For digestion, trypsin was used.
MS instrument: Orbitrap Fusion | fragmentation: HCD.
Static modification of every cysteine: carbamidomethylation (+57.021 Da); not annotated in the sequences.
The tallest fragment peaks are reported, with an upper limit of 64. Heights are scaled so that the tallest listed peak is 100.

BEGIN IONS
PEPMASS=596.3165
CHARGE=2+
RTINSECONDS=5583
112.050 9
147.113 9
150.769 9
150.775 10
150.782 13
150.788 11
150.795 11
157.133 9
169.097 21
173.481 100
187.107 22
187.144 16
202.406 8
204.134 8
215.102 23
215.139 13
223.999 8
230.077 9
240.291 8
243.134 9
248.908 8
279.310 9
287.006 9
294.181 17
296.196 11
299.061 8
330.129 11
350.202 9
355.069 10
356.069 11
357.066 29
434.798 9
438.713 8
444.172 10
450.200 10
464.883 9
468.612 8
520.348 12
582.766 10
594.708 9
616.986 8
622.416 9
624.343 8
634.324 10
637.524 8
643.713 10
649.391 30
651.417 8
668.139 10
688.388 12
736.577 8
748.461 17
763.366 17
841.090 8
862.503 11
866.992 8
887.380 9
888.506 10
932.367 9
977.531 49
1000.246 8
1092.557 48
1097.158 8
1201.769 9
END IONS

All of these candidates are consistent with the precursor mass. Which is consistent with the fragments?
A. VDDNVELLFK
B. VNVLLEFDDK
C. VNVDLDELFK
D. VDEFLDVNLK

Final answer: A, VDDNVELLFK. b and y ions matched in the spectrum: 11 for A, 2 for B, 3 for C and 4 for D.

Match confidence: 99%
Labelled peaks: 147.11: y1 | 294.18: y2 | 520.35: y4 | 649.39: y5 | 748.46: y6 | 862.50: y7 | 977.53: y8 | 1092.56: y9 | 215.10: b2 | 330.13: b3 | 444.17: b4 | 187.11: a2